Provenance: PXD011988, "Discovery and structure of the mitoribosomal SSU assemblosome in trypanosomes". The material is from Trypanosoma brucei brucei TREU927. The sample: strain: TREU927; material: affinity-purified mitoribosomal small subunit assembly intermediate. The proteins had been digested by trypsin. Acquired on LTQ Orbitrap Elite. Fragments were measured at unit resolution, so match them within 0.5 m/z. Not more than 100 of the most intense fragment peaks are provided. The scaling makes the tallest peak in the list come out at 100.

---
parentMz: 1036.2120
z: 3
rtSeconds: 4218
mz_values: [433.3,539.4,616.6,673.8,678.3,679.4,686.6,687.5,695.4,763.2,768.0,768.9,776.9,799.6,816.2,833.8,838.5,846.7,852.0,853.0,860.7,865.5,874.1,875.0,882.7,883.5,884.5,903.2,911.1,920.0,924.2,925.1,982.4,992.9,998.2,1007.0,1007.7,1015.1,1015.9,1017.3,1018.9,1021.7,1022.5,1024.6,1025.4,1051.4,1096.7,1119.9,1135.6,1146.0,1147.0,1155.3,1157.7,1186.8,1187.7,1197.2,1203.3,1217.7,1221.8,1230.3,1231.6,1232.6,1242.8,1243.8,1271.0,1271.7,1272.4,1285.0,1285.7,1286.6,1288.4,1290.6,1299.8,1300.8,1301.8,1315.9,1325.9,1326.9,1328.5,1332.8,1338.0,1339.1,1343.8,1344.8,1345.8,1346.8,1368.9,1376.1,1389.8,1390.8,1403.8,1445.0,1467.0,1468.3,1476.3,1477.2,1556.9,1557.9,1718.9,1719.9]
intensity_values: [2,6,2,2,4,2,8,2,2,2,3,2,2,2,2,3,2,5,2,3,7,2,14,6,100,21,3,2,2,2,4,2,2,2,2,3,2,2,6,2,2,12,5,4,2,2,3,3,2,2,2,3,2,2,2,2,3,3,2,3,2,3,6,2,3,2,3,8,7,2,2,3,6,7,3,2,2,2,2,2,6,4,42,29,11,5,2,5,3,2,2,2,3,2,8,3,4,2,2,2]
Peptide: RFETLFSTLHRYPDTPFAQLFPLPGR
Confidence: confident, 99%
Mods: none
Formula: C147H216N38O37
Calculated mass: 3105.6189 Da
Mass error: -1.5 ppm
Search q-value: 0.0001
Fragment annotation:
  882.7 b14(2+)
  1343.8 y12
  1344.8 y12+i
  686.6 y6
  539.4 y5
  1338.0 y23(2+)
  1242.8 y11
  1389.8 b23(2+)
  1232.6 b10
  1718.9 y15
  1243.8 y11+i
  982.4 b8
  687.5 y6+i
  1719.9 y15+i
  799.6 y7